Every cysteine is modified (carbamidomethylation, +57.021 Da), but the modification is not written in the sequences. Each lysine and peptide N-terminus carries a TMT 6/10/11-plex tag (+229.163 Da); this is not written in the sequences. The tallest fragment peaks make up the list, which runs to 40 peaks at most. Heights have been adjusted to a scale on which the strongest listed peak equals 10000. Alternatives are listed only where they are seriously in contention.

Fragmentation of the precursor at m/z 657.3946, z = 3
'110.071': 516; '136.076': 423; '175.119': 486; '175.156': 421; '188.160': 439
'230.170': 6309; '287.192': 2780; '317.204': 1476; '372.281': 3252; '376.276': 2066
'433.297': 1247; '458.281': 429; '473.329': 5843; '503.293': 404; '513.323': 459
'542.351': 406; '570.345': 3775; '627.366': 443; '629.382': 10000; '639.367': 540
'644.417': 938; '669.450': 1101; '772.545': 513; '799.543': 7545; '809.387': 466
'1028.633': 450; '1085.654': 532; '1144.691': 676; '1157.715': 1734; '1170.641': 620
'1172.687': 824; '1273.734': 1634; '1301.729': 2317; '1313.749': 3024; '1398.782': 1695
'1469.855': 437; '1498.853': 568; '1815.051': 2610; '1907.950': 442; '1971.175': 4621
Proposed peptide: GGVKPMGSEPVPK
Posterior probability: 0.99
Modified residues: only the fixed ones
Elemental formula: C80[13C]12H155N18[15N]3O23S
Calculated mass: 1969.1639 Da
Share of listed intensity explained: 36%
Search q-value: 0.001
Protein match: Electrogenic aspartate/glutamate antiporter SLC25A13, mitochondrial (SLC25A13, Q9UJS0)
Position in protein: 612-624
Organism: Homo sapiens
Cleavage: one end was not made by the enzyme
Ions assigned:
mz,ion
230.170,whole tag
287.192,b1
376.276,y1
473.329,y2
669.450,y4
1028.633,b6
1085.654,b7
1144.691,a8
1170.641,y9
1172.687,b8
1273.734,a9
1301.729,b9
1398.782,b10

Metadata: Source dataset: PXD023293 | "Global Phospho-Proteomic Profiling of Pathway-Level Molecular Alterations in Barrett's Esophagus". The sample comes from Homo sapiens. Proteolysis was carried out with trypsin. Data acquired on Q Exactive HF-X. The software merged each recognised isotope cluster into one peak at charge 1.